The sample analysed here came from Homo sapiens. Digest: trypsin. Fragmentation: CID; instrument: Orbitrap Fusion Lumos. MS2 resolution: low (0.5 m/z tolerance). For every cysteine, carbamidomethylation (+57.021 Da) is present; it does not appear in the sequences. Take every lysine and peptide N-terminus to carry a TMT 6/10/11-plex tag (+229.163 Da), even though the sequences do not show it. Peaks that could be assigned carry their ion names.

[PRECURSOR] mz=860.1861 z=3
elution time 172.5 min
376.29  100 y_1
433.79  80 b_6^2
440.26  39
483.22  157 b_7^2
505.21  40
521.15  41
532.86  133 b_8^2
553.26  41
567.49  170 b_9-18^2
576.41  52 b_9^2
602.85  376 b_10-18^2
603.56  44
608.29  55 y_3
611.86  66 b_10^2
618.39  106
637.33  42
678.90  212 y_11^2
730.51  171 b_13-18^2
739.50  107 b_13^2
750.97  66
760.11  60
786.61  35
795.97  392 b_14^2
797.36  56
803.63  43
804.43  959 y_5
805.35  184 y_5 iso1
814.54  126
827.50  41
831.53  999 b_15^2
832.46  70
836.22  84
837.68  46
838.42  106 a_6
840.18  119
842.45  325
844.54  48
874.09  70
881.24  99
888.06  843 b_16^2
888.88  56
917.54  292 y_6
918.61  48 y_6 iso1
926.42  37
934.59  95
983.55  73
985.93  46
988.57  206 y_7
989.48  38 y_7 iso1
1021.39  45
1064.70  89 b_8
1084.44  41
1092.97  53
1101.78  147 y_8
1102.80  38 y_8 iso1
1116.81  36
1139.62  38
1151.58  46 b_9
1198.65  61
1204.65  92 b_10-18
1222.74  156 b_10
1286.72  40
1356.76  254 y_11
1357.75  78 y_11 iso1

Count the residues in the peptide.
A total of 21 residues.

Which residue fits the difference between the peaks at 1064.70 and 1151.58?
gap=86.88; residue=serine (S); residue mass=87.03

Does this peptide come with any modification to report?
No, nothing to report.

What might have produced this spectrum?
TVTHVVVVSAPSAIALPVTMK
Estimated confidence: 99%